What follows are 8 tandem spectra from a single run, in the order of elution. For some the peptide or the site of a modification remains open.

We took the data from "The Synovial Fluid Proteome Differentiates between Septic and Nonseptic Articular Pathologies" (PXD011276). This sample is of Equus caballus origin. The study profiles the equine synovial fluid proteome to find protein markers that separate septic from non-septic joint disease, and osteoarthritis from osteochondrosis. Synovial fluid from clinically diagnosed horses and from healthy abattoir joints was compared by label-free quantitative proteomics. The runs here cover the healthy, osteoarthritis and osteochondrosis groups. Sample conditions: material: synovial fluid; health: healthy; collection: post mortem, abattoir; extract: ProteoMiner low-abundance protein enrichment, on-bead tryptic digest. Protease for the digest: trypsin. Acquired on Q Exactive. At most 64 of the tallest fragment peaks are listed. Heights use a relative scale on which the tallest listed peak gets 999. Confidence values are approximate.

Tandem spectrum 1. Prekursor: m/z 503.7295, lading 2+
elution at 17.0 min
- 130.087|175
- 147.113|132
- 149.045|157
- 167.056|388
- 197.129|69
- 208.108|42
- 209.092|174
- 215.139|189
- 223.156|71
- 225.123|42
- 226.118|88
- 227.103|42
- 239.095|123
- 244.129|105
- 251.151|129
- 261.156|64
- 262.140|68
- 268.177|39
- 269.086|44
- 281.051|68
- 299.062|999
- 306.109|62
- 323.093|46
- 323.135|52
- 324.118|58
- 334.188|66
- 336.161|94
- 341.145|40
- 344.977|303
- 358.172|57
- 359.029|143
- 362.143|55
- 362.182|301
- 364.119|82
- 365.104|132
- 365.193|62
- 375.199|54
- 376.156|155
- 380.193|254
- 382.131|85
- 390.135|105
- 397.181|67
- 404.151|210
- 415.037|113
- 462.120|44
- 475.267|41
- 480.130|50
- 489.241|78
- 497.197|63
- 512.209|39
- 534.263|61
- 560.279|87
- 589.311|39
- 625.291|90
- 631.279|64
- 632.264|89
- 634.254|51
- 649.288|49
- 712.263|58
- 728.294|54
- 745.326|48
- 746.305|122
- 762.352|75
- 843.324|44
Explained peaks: 147.113 is y1 +K, 261.156 is y2 +N, 375.199 is y3 +N, 404.151 is b3 +E[Cation:Al]LH, 632.264 is b5 +LD, 746.305 is b6 +N, 130.087 is y1-NH3, 244.129 is y2-NH3, 358.172 is y3-NH3, 728.294 is b6-H2O, 843.324 is b7-NH3, 239.095 is a2, 376.156 is a3
Top candidate: ELHLDNNK and an aluminium ion in place of three protons (+23.958 Da), position not fixed by the fragments
Certainty: high, 90%
Alternative assignments: none close

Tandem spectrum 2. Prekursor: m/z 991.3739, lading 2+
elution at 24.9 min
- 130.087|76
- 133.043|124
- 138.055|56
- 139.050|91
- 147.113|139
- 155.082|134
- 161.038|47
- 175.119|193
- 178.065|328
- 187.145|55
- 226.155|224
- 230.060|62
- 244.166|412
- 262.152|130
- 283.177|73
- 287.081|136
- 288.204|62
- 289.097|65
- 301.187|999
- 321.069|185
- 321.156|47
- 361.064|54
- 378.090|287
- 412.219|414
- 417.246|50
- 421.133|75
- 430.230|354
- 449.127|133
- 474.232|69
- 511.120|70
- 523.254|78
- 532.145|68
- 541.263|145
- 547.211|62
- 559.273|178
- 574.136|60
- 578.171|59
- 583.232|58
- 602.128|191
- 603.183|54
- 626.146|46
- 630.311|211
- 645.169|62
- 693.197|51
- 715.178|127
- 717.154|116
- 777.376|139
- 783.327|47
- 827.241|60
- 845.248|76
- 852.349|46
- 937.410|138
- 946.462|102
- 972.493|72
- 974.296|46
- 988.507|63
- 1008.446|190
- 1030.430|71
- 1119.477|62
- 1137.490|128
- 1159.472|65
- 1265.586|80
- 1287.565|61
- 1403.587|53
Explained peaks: 147.113 is y1 +K, 244.166 is y2 +P, 301.187 is y3 +G, 430.230 is y4 +E, 559.273 is y5 +E, 630.311 is y6 +A, 777.376 is y7 +F, 937.410 is y8 +C[Carbamidomethyl], 1008.446 is y9 +A, 1137.490 is y10 +E, 1265.586 is y11 +K, 321.069 is b2 +C[Carbamidomethyl]C[Carbamidomethyl], 378.090 is b3 +G, 449.127 is b4 +A, 602.128 is b5 +E[Cation:Al], 717.154 is b6 +D, 845.248 is b7 +K, 974.296 is b8 +E, 603.183 is b10 2+ +AC[Carbamidomethyl], 130.087 is y1-NH3, 226.155 is y2-H2O, 283.177 is y3-H2O, 412.219 is y4-H2O, 541.263 is y5-H2O, 1119.477 is y10-H2O, 827.241 is b7-H2O, 133.043 is a1, 421.133 is a4, 574.136 is a5, 155.082 is int(GP), 289.097 is int(C[Carbamidomethyl]GA)
Top candidate: C[Carbamidomethyl]C[Carbamidomethyl]GAEDKEAC[Carbamidomethyl]FAEEGPK + an aluminium ion in place of three protons (+23.958 Da) (site open)
Certainty: high, 90%
Alternative assignments: none close
Taxon: Equus caballus

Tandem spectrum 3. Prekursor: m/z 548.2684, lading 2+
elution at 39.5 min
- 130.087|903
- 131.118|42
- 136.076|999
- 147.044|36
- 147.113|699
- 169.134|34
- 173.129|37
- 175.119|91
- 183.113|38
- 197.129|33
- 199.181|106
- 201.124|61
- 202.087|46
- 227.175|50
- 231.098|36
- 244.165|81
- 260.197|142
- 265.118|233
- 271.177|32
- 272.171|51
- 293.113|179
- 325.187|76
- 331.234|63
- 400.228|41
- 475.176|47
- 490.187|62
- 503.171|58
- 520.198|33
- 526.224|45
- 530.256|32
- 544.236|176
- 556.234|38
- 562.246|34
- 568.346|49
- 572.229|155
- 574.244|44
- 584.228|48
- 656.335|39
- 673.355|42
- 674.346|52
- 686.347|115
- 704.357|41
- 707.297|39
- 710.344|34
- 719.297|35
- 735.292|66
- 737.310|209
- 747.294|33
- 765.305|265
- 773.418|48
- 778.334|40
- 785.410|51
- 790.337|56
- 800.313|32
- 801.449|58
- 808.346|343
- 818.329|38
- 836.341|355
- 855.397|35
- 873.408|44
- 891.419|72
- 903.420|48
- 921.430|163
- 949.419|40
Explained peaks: none made
Top candidate: unassigned

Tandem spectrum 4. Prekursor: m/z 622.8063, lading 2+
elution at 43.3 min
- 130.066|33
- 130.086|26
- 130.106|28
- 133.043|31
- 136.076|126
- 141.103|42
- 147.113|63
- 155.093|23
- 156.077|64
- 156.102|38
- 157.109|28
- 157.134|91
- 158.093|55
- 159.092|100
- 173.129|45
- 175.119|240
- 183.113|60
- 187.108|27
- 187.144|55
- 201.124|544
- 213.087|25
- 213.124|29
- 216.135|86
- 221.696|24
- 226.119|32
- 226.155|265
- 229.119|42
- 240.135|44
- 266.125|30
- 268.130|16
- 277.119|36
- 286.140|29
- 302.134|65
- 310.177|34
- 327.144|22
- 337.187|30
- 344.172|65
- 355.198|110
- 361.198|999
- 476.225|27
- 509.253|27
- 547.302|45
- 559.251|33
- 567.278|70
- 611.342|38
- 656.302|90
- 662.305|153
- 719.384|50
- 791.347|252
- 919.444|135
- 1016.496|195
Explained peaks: 175.119 is y1 +R, 361.198 is y2 +W, 476.225 is y3 +D, 662.305 is y4 +W, 791.347 is y5 +E, 919.444 is y6 +K, 1016.496 is y7 +P, 229.119 is b2 +DL, 157.109 is y1-H2O, 158.093 is y1-NH3, 344.172 is y2-NH3, 201.124 is a2, 226.155 is int(PK), 337.187 is int(PKE-H2O), 355.198 is int(PKE), 559.251 is int(KEWD), 656.302 is int(PKEWD), 159.092 is imm(W)
Top candidate: DLPKEWDWR
Certainty: very high, 99%
Alternative assignments: none close
Mods: none | Precursor mass error: -0.4 ppm | Bond coverage: 7 of 8 | Taxon: Equus caballus

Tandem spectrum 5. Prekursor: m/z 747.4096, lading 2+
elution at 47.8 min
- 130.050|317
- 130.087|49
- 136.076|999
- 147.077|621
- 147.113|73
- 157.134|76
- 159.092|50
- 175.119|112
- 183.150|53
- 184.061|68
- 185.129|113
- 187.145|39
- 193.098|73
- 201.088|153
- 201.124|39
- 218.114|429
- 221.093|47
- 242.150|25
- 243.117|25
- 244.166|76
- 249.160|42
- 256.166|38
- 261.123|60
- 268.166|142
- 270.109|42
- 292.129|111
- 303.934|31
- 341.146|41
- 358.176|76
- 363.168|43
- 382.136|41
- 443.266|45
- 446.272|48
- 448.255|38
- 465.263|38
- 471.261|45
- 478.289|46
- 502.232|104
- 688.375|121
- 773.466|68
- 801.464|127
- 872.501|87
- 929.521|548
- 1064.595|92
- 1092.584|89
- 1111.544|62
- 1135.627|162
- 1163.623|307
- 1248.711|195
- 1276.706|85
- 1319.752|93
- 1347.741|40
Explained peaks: 147.077 is y1 +Q, 218.114 is y2 +A, 688.375 is b6, 801.464 is b7 +I, 872.501 is b8 +A, 929.521 is b9 +G, 465.263 is b9 2+, 1092.584 is b10 +Y, 1163.623 is b11 +A, 1276.706 is b12 +L, 1347.741 is b13 +A, 130.050 is y1-NH3, 201.088 is y2-NH3, 773.466 is a7, 1064.595 is a10, 1135.627 is a11, 1248.711 is a12, 1319.752 is a13, 157.134 is int(AI-CO), 185.129 is int(AI), 193.098 is int(GY-CO), 201.124 is int(TV), 221.093 is int(GY), 242.150 is int(IAG), 256.166 is int(AIA), 261.123 is int(PY), 292.129 is int(AGY), 363.168 is int(AGYA), 136.076 is imm(Y)
Top candidate: RPYTVAIAGYALAQ
Certainty: very high, 99%
Alternative assignments: none close
Mods: none | Precursor mass error: +0.6 ppm | Bond coverage: 8 of 13 | Taxon: Equus caballus

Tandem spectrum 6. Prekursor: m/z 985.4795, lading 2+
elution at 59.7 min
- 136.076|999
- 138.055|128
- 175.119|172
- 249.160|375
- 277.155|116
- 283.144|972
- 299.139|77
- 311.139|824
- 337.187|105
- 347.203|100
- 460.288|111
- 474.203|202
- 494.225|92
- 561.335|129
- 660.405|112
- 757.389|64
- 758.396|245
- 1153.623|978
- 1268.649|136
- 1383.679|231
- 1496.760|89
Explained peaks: 175.119 is y1 +R, 347.203 is y3 +TA, 460.288 is y4 +I, 561.335 is y5 +T, 660.405 is y6 +V, 1153.623 is y11, 1268.649 is y12 +D, 1383.679 is y13 +D, 1496.760 is y14 +I, 311.139 is b2 +FY, 474.203 is b3 +Y, 283.144 is a2, 249.160 is int(YI-CO), 277.155 is int(YI), 494.225 is int(PN[Ammonia-loss]GLE), 136.076 is imm(Y)
Top candidate: FYYIDDPN[Ammonia-loss]GLEVTITAR
Certainty: moderate, 70%
Alternative assignments: none close

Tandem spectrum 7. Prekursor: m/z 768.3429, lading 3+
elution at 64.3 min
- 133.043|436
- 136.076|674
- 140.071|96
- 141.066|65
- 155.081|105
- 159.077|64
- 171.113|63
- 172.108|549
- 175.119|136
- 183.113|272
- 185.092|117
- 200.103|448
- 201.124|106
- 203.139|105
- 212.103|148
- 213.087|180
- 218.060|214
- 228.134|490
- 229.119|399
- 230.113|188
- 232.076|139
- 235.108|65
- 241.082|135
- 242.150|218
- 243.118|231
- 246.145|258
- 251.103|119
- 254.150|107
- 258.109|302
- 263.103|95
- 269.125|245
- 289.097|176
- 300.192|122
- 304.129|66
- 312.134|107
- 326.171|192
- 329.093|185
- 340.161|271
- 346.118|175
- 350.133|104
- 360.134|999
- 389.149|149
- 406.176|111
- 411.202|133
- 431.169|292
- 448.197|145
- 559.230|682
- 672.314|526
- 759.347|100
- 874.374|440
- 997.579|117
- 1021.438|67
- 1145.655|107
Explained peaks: 246.145 is y2 +QV, 406.176 is y3 +C[Carbamidomethyl], 200.103 is b2 +[Carbamidomethyl]-AA, 360.134 is b3 +C[Carbamidomethyl], 431.169 is b4 +A, 559.230 is b5 +Q, 672.314 is b6 +L, 759.347 is b7 +S, 874.374 is b8 +D, 1021.438 is b9 +F, 228.134 is y2-H2O, 229.119 is y2-NH3, 389.149 is y3-NH3, 172.108 is a2, 141.066 is int(GT-H2O), 159.077 is int(GT), 183.113 is int(LS-H2O), 201.124 is int(LS), 212.103 is int(TQ-H2O), 218.060 is int(GC[Carbamidomethyl]), 230.113 is int(TQ), 232.076 is int(AC[Carbamidomethyl]), 235.108 is int(DF-CO), 242.150 is int(QL), 258.109 is int(QE), 263.103 is int(DF), 289.097 is int(C[Carbamidomethyl]Q), 346.118 is int(QGC[Carbamidomethyl]), 350.133 is int(SDF), 133.043 is imm(C(cam)), 136.076 is imm(Y)
Top candidate: [Carbamidomethyl]-AAC[Carbamidomethyl]AQLSDFLQEYGTQGC[Carbamidomethyl]QV
Certainty: moderate, 75%
Alternative assignments: none close

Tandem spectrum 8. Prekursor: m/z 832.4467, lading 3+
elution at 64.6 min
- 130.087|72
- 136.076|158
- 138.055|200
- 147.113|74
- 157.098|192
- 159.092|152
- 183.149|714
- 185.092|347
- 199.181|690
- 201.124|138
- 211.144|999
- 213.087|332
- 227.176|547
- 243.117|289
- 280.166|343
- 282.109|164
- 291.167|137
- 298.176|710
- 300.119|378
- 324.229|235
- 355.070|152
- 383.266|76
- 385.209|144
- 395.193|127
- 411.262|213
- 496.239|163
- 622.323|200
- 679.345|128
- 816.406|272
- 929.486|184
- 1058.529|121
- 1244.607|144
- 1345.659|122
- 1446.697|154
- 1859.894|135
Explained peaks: 147.113 is y1 +K, 622.323 is y6, 816.406 is y7 +H[Carbamidomethyl], 929.486 is y8 +I, 1058.529 is y9 +E, 1244.607 is y10 +W, 1345.659 is y11 +T, 1446.697 is y12 +T, 227.176 is b2 +LL, 411.262 is b4 +SP, 130.087 is y1-NH3, 199.181 is a2, 383.266 is a4, 280.166 is int(LSP-H2O), 282.109 is int(PDS-H2O), 298.176 is int(LSP), 300.119 is int(PDS), 324.229 is int(PLL), 159.092 is imm(W)
Top candidate: LLSPLLPDSLTTWEIH[Carbamidomethyl]GMSLSK
Certainty: low, 45%
Alternative assignments: LLSPLLPDSLTTWEIHGM[Carbamidomethyl]SLSK [very low, 15%]